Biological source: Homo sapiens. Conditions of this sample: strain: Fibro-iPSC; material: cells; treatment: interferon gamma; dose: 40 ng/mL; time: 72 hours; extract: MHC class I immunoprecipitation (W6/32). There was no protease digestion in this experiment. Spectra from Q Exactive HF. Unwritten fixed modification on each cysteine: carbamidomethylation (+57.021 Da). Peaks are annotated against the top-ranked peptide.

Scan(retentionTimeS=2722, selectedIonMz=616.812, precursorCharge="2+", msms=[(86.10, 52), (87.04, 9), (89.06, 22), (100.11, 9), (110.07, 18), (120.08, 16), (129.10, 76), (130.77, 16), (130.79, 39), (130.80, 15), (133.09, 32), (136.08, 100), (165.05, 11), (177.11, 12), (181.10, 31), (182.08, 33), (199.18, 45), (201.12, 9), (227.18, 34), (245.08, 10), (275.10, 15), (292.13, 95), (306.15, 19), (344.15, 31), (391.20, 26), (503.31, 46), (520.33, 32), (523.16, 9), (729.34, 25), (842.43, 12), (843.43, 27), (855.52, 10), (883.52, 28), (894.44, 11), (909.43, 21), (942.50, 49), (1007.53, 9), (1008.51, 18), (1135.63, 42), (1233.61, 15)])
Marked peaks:
182.08 y1
729.34 y7
842.43 y8
292.13 b2
391.20 b3
275.10 b2-NH3
86.10 L/I immonium
136.08 Y immonium
Proposed peptide: YQVLGSSSKTY
Probability correct: 90%
Mods: none | Calculated monoisotopic mass: 1231.6085 Da | Backbone bonds with an ion: 4 of 10